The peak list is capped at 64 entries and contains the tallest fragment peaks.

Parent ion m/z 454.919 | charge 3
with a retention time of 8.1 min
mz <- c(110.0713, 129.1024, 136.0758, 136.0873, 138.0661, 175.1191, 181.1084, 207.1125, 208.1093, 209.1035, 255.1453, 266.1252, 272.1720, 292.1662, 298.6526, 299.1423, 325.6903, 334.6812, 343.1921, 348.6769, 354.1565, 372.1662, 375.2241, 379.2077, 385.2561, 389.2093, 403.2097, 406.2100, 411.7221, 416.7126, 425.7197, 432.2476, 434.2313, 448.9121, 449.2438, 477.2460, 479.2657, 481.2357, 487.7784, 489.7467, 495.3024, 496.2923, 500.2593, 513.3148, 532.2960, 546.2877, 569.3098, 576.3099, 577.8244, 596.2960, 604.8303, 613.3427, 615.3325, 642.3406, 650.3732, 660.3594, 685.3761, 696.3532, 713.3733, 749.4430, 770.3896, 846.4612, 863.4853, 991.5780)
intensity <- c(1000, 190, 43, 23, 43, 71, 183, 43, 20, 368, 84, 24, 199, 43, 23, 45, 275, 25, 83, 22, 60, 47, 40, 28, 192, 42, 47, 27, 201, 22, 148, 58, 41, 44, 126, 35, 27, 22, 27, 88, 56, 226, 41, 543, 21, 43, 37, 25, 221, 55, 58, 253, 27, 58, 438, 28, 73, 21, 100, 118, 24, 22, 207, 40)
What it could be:
1. HAYKNVHQIPR, probability 99%
Bonds covered: 10 of 10
Protein match: Large ribosomal subunit protein uL5 (rplE, B2UQM3)
Protein's organism: Akkermansia muciniphila
Neutral mass: 1361.735 Da
Matched peaks: 175.12 y1, 272.17 y2, 385.26 y3, 513.31 y4, 650.37 y5, 325.69 y5++, 749.44 y6, 375.22 y6++, 863.49 y7, 432.25 y7++, 991.58 y8, 496.29 y8++, 577.82 y9++, 613.34 y10++, 209.10 b2, 372.17 b3, 500.26 b4, 713.37 b6, 425.72 b7++, 489.75 b8++, 546.29 b9++, 255.15 y2-NH3, 495.30 y4-H2O, 846.46 y7-NH3, 487.78 y8-NH3++, 569.31 y9-NH3++, 604.83 y10-NH3++, 354.16 b3-H2O, 596.30 b5-H2O, 298.65 b5-H2O++, 299.14 b5-NH3++, 696.35 b6-NH3, 348.68 b6-NH3++, 416.71 b7-H2O++, 481.24 b8-NH3++, 181.11 a2, 685.38 a6, 448.91 prec-H2O+++, 449.24 prec-NH3+++, 266.13 internal HQ, 292.17 internal YK, 379.21 internal HQI, 406.21 internal YKN, 477.25 internal AYKN, 110.07 immonium H, 136.08 immonium Y

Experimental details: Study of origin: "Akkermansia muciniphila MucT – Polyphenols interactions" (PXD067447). The biological material was derived from Akkermansia muciniphila ATCC BAA-835. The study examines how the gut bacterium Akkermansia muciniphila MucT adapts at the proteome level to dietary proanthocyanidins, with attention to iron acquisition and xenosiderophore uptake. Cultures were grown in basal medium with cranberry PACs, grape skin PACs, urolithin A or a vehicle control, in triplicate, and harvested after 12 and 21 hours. Sample conditions: strain: MucT (ATCC BAA-835); material: cells; medium: basal medium; treatment: vehicle control; time: 21 h. Protease for the digest: trypsin. The instrument in this experiment was Orbitrap Exploris 480; ions were fragmented by HCD.